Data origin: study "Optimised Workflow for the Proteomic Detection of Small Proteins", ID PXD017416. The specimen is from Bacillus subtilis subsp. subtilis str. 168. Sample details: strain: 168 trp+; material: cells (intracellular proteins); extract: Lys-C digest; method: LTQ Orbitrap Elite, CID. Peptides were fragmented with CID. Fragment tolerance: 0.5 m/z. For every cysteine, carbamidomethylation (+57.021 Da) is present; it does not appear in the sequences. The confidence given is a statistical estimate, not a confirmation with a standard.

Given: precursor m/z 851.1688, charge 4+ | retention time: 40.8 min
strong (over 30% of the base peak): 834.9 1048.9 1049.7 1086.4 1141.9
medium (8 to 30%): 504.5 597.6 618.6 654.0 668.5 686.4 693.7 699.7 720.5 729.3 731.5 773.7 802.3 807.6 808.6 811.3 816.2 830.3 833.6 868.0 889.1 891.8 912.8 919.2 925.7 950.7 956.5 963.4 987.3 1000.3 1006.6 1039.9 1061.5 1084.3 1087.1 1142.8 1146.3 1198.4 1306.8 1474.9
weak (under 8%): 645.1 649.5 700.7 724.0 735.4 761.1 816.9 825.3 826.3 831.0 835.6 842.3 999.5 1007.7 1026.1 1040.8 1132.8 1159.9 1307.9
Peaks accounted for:
504.5 → b(9) 2+
649.5 → y(5)
654.0 → b(12) 2+
699.7 → y(19) 3+
720.5 → y(6)
761.1 → y(14) 2+
807.6 → y(7)
808.6 → b(22) 3+
825.3 → y(15) 2+
842.3 → b(23) 3+
868.0 → b(16)-H2O 2+
950.7 → y(17) 2+
956.5 → b(27) 3+
1000.3 → y(18) 2+
1048.9 → y(19) 2+
1084.3 → y(20) 2+
1141.9 → y(21) 2+
1198.4 → y(22) 2+
1306.8 → b(12)
1307.9 → b(12) iso1
Candidate: LIGHSEQELLDAPVSYEAGRQETASALEMEK
Certainty: firm, 99%
Other possibilities: none in contention
Modifications: none
Calculated mass: 3400.6457 Da
Intensity explained: 39%
Protein: Serine protease Do-like HtrB (htrB, Q9R9I1)
Residues: 29-59
Species: Bacillus subtilis
Residues the ladder does not order: L1-L9, S15-Y16, A18-E22, E28-K31